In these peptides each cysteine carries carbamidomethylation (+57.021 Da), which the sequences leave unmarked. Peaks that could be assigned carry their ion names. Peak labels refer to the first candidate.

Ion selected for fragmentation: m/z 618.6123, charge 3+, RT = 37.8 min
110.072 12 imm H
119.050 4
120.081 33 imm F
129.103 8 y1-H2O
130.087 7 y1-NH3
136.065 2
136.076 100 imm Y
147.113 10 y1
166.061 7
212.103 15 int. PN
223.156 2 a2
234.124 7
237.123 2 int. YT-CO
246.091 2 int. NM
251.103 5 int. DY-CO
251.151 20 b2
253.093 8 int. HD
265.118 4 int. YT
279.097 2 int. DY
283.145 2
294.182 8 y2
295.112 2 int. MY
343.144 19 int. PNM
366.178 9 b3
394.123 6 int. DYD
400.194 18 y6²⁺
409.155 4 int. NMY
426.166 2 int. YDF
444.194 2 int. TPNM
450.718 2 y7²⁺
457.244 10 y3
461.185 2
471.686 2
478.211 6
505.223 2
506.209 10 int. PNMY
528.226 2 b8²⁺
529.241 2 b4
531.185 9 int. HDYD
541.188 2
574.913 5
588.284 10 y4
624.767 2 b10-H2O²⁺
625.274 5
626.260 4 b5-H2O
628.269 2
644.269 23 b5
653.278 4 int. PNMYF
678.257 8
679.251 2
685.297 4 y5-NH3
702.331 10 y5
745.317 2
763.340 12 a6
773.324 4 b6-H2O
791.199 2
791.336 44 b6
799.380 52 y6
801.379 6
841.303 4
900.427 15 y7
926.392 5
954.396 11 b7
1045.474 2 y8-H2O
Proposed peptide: IHDYDFYTPNMYFK
Reliability: 0.99
Modifications: none
Elemental formula: C89H116N18O24S
Backbone bonds with an ion: 12 of 13
Measured neutral mass: 1852.815 Da

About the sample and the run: Organism: Periplaneta americana. Conditions of this sample: material: brain tissue; treatment: commercial pesticide (Laxman Rekha). Digestion of the proteins employed trypsin. Instrument: Q Exactive, HCD.